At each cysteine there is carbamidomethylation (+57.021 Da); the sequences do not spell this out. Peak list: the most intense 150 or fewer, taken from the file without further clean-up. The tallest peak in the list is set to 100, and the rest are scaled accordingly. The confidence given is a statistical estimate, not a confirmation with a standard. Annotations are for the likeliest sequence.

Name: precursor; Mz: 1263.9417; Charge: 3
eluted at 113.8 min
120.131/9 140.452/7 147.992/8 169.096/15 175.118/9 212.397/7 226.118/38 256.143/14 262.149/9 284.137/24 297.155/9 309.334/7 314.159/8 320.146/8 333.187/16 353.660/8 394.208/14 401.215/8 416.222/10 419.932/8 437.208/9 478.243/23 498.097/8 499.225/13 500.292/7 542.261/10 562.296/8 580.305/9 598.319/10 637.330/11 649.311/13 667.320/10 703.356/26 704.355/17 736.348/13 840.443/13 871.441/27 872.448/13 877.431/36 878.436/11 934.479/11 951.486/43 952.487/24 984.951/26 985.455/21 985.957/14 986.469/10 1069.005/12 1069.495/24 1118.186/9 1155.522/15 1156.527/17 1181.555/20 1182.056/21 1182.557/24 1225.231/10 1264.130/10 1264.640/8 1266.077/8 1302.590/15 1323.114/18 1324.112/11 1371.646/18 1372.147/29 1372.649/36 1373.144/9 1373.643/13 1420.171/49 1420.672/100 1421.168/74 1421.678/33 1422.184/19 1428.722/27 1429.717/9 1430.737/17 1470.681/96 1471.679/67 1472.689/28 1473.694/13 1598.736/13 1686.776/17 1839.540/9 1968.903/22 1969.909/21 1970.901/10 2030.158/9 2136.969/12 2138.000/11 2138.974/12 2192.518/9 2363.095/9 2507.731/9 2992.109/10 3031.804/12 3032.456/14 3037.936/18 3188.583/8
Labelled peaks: 175.118 [y1 +R], 262.149 [y2 +S], 333.187 [y3 +A], 877.431 [y8], 1155.522 [y10 +YD], 1302.590 [y11 +F], 1470.681 [y13 +PA], 1598.736 [y14 +Q], 1968.903 [y17 +PWS], 984.951 [y17^2+], 1069.005 [y19^2+ +PA], 1181.555 [y21^2+ +PQ], 1323.114 [y23^2+ +PW], 1371.646 [y24^2+ +P], 1420.171 [y25^2+ +P], 598.319 [b7], 951.486 [b11], 1428.722 [b15], 1266.077 [y22-NH3^2+], 226.118 [b3-H2O], 580.305 [b7-H2O], 637.330 [b8-H2O], 169.096 [internal PA], 256.143 [internal PW-CO], 284.137 [internal PW], 297.155 [internal PAQ], 394.208 [internal PAQP], 478.243 [internal PPPW], 499.225 [internal PWSQ], 667.320 [internal PAPWSQ], 703.356 [internal PPPWPQ], 704.355 [internal PPPWPQ iso1], 878.436 [y8 iso1], 952.487 [b11 iso1], 985.455 [y17^2+ iso1], 985.957 [y17^2+ iso2], 1156.527 [y10 iso1], 1182.056 [y21^2+ iso1], 1182.557 [y21^2+ iso2], 1372.147 [y24^2+ iso1], 1372.649 [y24^2+ iso2], 1373.144 [y24^2+ iso3], 1420.672 [y25^2+ iso1], 1421.168 [y25^2+ iso2], 1421.678 [y25^2+ iso3], 1429.717 [b15 iso1], 1471.679 [y13 iso1], 1472.689 [y13 iso2], 1473.694 [y13 iso3], 1969.909 [y17 iso1], 1970.901 [y17 iso2]
Peptide matches:
- GVSSPVAGPAQPPPWPQPAPWSQPAFYDSSEQIASR: 90%
PTMs: none
Elemental formula: C173H249N45O52
Bonds covered: 15 of 35
Protein match: Synaptopodin-2 (Synpo2, Q91YE8)
Taxon: Mus musculus
Precursor neutral mass: 3788.803 Da
Residues the ladder does not order: G1-A7, G8-Q11, P14-W15, P16-Q17, P18-A19, P20-S22, P24-A25, Y27-D28, S29-I33

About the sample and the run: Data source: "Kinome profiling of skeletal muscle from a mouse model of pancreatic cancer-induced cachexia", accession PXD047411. The origin of the sample is Mus musculus. The sample: strain: C57BL/6J; material: quadriceps muscle; extract: multiplexed kinase inhibitor bead enrichment. The digest was prepared with trypsin. Acquisition details: instrument Q Exactive HF, fragmentation HCD.